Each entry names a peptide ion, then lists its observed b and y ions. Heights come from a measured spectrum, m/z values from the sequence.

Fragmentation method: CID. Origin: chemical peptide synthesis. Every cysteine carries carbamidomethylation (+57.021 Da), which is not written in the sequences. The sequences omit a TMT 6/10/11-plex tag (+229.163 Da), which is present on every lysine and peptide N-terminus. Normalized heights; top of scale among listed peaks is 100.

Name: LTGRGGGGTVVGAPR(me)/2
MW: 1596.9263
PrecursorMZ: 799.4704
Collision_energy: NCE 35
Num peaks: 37
286.187 7 y2+
343.254 18 b1+
357.224 1 y3+
414.246 12 y4+
443.259 2 b8++
444.302 10 b2+
471.262 3 y11++
493.783 14 b9++
501.323 6 b3+
513.314 7 y5+
543.317 24 b10++
549.312 3 y12++
577.823 20 y13++
592.851 24 b11++
612.383 11 y6+
621.362 100 b12++
656.880 62 b13++
657.424 62 b4+
705.407 42 b14++
713.430 20 y7+
714.446 23 b5+
770.452 22 y8+
771.467 100 b6+
827.473 4 y9+
828.489 3 b7+
884.495 17 y10+
885.510 4 b8+
941.516 65 y11+
986.558 6 b9+
1085.626 12 b10+
1097.617 1 y12+
1154.639 2 y13+
1184.695 20 b11+
1241.716 11 b12+
1255.687 7 y14+
1312.753 56 b13+
1409.806 23 b14+

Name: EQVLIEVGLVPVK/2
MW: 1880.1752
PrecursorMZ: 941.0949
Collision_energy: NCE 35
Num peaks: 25
359.213 5 b1+
376.276 37 y1+
475.344 2 y2+
487.271 14 b2+
535.345 2 y8++
572.397 100 y3+
586.340 21 b3+
591.887 2 y9++
671.465 20 y4+
699.424 36 b4+
761.992 2 y12++
784.549 10 y5+
812.508 38 b5+
841.571 37 y6+
1040.619 35 b7+
1069.682 21 y8+
1097.640 25 b8+
1182.766 15 y9+
1210.724 33 b9+
1295.850 11 y10+
1309.793 41 b10+
1394.918 2 y11+
1406.846 2 b11+
1505.914 4 b12+
1522.977 2 y12+

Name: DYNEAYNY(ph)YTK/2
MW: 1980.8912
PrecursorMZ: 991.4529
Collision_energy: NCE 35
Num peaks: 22
345.197 41 b1+
376.276 39 y1+
477.323 21 y2+
508.260 19 b2+
616.284 2 y7++
622.303 39 b3+
640.387 32 y3+
751.346 100 b4+
819.358 7 y10++
822.383 81 b5+
883.416 26 y4+
985.446 3 b6+
997.459 11 y5+
1099.489 22 b7+
1160.523 60 y6+
1231.560 62 y7+
1342.519 35 b8+
1360.602 6 y8+
1474.645 15 y9+
1505.582 11 b9+
1606.630 9 b10+
1637.709 25 y10+

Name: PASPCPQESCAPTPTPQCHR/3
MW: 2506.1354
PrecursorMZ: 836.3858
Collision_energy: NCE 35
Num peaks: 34
312.178 3 y2+
349.164 7 y5++
398.260 12 b2+
399.687 2 y6++
448.214 24 y7++
472.209 3 y3+
485.292 19 b3+
547.264 14 y9++
582.345 2 b4+
582.783 12 y10++
600.267 3 y4+
662.798 9 y11++
697.320 50 y5+
706.314 17 y12++
742.376 100 b5+
770.835 14 y13++
798.368 19 y6+
839.428 3 b6+
883.391 3 y15++
895.420 55 y7+
963.406 7 y16++
967.487 22 b7+
996.468 12 y8+
1011.933 12 y17++
1093.521 97 y9+
1096.529 19 b8+
1164.558 14 y10+
1167.019 17 b19++
1183.562 5 b9+
1324.589 2 y11+
1343.592 5 b10+
1411.620 2 y12+
1414.629 29 b11+
1612.730 10 b13+

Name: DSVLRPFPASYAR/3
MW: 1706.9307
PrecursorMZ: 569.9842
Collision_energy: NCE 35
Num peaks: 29
175.119 10 y1+
246.156 1 y2+
248.629 6 y4++
332.674 8 y6++
345.197 21 b1+
400.745 98 b5++
406.208 2 y7++
409.219 2 y3+
432.229 10 b2+
449.271 2 b6++
454.735 5 y8++
496.251 6 y4+
522.806 22 b7++
531.298 49 b3+
532.785 13 y9++
589.327 5 y10++
606.851 9 b9++
638.862 6 y11++
644.382 30 b4+
650.367 51 b10++
664.341 71 y6+
682.378 100 y12++
731.898 74 b11++
767.417 81 b12++
800.483 4 b5+
811.410 5 y7+
897.536 1 b6+
908.462 88 y8+
1044.604 2 b7+